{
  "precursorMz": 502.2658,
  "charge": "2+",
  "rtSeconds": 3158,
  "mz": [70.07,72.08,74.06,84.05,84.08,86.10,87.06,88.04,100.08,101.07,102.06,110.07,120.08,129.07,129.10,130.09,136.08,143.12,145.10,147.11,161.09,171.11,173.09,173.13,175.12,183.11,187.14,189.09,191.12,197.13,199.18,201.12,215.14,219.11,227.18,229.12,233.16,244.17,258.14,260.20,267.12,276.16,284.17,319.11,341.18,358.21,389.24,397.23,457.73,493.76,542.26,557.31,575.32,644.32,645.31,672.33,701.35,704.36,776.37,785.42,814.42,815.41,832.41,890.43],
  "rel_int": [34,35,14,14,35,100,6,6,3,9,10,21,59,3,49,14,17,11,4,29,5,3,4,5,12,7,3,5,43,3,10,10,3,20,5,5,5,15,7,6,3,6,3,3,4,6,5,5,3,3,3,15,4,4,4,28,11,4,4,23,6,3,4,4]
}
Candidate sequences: {"AFLDAQNPK": "confident"}
Mods: none | Elemental formula: C45H70N12O14 | Calculated monoisotopic mass: 1002.5134 Da | Mass error: +3.6 ppm | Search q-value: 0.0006 | Protein match: Rho guanine nucleotide exchange factor TIAM1 (TIAM1, Q13009) | Residues: 1167-1175 | Observed mass: 1002.517 Da
Fragment assignments: 70.07 (immonium P), 84.05 (immonium Q-NH3), 84.08 (immonium K-NH3), 86.10 (immonium L/I), 87.06 (immonium N), 88.04 (immonium D), 101.07 (immonium Q), 120.08 (immonium F), 129.10 (y1-H2O+), 130.09 (y1-NH3+), 147.11 (y1+), 191.12 (a2+), 201.12 (LD-CO internal), 219.11 (b2+), 229.12 (LD internal), 244.17 (y2+), 341.18 (y3-NH3+), 358.21 (y3+), 557.31 (y5+), 672.33 (y6+), 785.42 (y7+)

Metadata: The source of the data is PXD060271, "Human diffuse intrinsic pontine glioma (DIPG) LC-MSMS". The sample material stems from Homo sapiens. The protease used was trypsin. The measurements used Q Exactive HF as the mass spectrometer and HCD for fragmentation.